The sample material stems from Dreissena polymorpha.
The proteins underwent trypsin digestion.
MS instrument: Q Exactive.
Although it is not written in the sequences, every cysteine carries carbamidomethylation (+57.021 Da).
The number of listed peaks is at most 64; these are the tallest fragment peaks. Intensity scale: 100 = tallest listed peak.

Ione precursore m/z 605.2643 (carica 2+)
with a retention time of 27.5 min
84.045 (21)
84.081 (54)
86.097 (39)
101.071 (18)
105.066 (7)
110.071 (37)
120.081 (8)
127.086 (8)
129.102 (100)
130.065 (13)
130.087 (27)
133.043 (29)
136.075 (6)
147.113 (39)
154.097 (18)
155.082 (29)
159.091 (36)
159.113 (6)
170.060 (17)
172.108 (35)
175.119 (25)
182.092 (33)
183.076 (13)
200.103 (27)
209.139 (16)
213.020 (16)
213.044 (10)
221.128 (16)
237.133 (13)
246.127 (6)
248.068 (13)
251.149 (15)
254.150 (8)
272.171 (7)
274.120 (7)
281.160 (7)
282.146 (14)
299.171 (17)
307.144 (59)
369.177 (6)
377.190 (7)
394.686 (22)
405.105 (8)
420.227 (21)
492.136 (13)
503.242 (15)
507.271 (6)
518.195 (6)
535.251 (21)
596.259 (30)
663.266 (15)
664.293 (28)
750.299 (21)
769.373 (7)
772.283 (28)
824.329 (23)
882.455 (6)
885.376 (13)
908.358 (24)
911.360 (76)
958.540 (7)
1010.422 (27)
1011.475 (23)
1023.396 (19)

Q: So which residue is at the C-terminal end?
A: The residue is lysine (K).

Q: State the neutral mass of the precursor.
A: The m/z less the proton mass (1.00728), all multiplied by 2, is 1208.514 Da.

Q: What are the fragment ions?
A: {"129.10": "y_1-H2O", "911.36": "y_7", "307.14": "y_2", "84.08": "immonium K-NH3", "147.11": "y_1", "86.10": "immonium L/I", "172.11": "a_2", "182.09": "b_2-H2O", "596.26": "parent-H2O++", "133.04": "immonium C(cam)", "664.29": "y_5", "772.28": "b_7-H2O", "1010.42": "y_8", "130.09": "y_1-NH3", "200.10": "b_2", "824.33": "y_6", "84.05": "immonium E-H2O", "420.23": "y_3", "535.25": "y_4", "101.07": "a_1", "299.17": "b_3", "282.15": "b_3-NH3", "885.38": "b_8-H2O", "492.14": "int(SCED)", "183.08": "b_2-NH3", "248.07": "int(SC)", "405.11": "int(CED)", "274.12": "int(LC)", "281.16": "b_3-H2O", "246.13": "int(LC-CO)", "369.18": "b_4-NH3", "518.20": "int(CEDL)"}

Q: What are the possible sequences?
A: QAVSCEDLCK - near certain, 99%

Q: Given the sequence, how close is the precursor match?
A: Since the calculated m/z is 605.2656, the error works out to -2.1 ppm.

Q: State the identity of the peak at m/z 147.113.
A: m/z 147.113 is assigned as y_1, that is, the last residue (K), charge 1+.

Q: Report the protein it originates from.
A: Uncharacterized protein (DPMN_105942, A0A9D4QJ72), residues 264 to 273 (not unique: other genes encoding it, 1).